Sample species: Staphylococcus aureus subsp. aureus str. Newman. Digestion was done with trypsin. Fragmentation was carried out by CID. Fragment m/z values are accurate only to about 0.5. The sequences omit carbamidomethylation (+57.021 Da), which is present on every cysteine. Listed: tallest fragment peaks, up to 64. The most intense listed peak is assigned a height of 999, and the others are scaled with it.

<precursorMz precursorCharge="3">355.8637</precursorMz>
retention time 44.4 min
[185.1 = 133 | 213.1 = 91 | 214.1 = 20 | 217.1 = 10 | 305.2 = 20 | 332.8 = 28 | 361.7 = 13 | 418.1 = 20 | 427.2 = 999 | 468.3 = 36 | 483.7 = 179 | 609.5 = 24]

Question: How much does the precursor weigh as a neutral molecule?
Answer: It is 1064.569 Da, since (m/z − 1.00728) × 3 gives that value.

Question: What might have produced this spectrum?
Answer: {"VLMLSEHAR(+10.01)": 0.99}

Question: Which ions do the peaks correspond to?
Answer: y1 185.1, y5 609.5, y7++ 427.2, y8++ 483.7, b2 213.1